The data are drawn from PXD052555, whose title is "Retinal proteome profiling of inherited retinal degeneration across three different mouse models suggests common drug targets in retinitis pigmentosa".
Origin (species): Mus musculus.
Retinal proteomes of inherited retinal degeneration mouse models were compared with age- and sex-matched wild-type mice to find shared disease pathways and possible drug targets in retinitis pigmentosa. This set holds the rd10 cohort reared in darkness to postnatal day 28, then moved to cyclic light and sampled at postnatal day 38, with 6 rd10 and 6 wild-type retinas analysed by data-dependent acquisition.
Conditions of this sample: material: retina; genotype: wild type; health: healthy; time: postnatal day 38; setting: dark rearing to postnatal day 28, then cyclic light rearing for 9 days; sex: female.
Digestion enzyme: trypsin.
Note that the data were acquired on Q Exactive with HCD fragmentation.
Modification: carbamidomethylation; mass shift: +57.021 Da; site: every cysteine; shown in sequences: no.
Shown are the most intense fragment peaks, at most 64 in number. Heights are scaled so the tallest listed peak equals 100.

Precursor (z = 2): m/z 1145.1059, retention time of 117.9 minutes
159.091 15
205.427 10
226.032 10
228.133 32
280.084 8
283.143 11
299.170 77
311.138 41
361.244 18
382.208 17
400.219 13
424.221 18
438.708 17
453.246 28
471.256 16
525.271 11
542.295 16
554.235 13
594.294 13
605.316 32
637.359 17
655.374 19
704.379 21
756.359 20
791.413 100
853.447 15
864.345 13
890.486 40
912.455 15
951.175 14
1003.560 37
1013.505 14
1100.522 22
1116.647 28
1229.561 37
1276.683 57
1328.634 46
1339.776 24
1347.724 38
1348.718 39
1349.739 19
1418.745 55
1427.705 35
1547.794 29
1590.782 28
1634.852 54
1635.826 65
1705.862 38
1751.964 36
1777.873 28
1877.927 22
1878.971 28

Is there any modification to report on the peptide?
No, none to report.

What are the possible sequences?
INALTAASEAACLIVSVDETIK, firm

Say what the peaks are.
228.133 -> b2, 299.170 -> b3, 361.244 -> y3, 400.219 -> int NALT, 605.316 -> y5, 637.359 -> b7-H2O, 655.374 -> b7, 704.379 -> y6, 791.413 -> y7, 853.447 -> y16++, 890.486 -> y8, 1003.560 -> y9, 1116.647 -> y10, 1276.683 -> y11, 1347.724 -> y12, 1348.718 -> y12 iso1, 1418.745 -> y13, 1547.794 -> y14, 1634.852 -> y15, 1705.862 -> y16, 1877.927 -> y18
Probable co-eluting peptide: WGEAGAEYVVESTGVFTTMEK (2+, m/z 1146.03): 756.359 -> y6, 864.345 -> b8, 1100.522 -> y10, 1229.561 -> y11, 1328.634 -> y12, 1427.705 -> y13